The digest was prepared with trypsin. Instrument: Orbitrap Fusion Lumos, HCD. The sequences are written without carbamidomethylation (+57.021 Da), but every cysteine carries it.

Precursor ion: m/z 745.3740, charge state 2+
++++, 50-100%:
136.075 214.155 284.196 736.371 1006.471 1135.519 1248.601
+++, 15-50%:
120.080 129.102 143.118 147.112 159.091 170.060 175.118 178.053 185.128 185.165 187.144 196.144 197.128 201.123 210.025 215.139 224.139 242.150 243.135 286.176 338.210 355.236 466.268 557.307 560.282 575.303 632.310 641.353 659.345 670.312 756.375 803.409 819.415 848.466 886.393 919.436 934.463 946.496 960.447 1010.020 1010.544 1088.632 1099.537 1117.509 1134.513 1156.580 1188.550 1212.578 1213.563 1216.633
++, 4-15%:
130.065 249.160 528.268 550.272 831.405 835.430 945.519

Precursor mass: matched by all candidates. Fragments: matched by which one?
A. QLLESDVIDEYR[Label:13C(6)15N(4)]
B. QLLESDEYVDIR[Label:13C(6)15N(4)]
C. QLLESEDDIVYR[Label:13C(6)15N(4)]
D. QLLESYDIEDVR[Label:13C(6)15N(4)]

(D)
Count the b and y ions that match: 7 for A, 7 for B, 7 for C and 11 for D.

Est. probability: 0.99
Interpreted peaks: 185.128 is y1+ +R[Label:13C(6)15N(4)] | 284.196 is y2+ +V | 528.268 is y4+ +ED | 641.353 is y5+ +I | 756.375 is y6+ +D | 919.436 is y7+ +Y | 1006.471 is y8+ +S | 1135.519 is y9+ +E | 1248.601 is y10+ +L | 242.150 is b2+ +QL | 355.236 is b3+ +L | 1117.509 is y9-H2O+ | 224.139 is b2-H2O+ | 338.210 is b3-NH3+ | 466.268 is b4-H2O+ | 1188.550 is b10-H2O+ | 214.155 is a2+ | 736.371 is precursor-H2O++ | 215.139 is internal LE-CO | 243.135 is internal LE | 136.075 is imm(Y)